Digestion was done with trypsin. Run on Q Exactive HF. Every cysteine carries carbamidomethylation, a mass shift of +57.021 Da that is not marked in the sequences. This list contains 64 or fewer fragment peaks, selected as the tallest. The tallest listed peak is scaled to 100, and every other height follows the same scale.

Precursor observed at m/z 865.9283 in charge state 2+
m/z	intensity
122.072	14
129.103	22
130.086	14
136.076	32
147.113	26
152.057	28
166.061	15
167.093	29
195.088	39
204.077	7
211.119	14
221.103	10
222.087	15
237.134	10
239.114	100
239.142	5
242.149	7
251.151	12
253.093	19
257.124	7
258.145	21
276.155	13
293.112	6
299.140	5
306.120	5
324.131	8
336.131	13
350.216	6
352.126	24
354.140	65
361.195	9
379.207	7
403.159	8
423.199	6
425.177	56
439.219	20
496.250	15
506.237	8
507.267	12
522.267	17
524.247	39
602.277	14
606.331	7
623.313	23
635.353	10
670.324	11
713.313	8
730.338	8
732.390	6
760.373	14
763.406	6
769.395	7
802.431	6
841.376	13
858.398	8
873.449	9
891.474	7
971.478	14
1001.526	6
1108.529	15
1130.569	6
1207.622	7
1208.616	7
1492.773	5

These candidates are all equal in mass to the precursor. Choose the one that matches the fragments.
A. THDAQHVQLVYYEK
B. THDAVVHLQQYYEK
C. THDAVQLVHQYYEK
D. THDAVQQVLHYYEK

Option B: THDAVVHLQQYYEK.

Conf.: high
Fragment assignments: b2 239.114; b3 354.140; b4 425.177; b5 524.247; Y immonium 136.076; y1 147.113; b6 623.313; y1-H2O 129.103; y2-H2O 258.145; y3 439.219; internal HD 253.093; y8 1108.529; a5 496.250; y7 971.478; a2 211.119; y4 602.277; y1-NH3 130.086; b7 760.373; y2 276.155; y6-NH3 841.376; b3-H2O 336.131; internal HLQQ 507.267; internal HL 251.151; b2-H2O 221.103; internal VH 237.134; b8 873.449; y6 858.398; y5-NH3 713.313; internal HDA 324.131; y5 730.338; b5-H2O 506.237; internal QQ 257.124; internal HLQ 379.207; internal LQ 242.149; y9 isotope 1208.616; y9 1207.622; internal HDAV 423.199; internal YE 293.112; b9 1001.526; internal VHL 350.216